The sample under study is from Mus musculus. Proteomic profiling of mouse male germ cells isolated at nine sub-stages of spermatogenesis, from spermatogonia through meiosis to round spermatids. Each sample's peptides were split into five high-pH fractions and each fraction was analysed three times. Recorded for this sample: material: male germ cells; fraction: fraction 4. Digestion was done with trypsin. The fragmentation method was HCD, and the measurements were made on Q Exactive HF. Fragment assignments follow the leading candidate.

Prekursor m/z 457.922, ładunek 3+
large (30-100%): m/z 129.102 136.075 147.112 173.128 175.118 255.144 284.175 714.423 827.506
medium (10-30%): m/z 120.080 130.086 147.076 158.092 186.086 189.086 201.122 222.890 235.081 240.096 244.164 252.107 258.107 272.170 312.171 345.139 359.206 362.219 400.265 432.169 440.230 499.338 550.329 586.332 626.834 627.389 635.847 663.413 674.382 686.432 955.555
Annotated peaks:
ion	m/z
y1	147.112
y2	244.164
y3	400.265
y4	499.338
y5	627.389
y6	714.423
y7	827.506
y8	955.555
b2	201.122
y1-H2O	129.102
y1-NH3	130.086
a2	173.128
int(SEQ)	345.139
int(SSEQ)	432.169
Best candidate: ISSEQISQVRPK
Probability correct: 99%
Alternatives: none close
Modifications: none; Elemental formula: C58H102N18O20; Explained intensity: 43%; Cleavages seen: 9 of 11; Protein match: Protein Mdm4 (Mdm4, O35618); Location: 19-30; Measured neutral mass: 1370.744 Da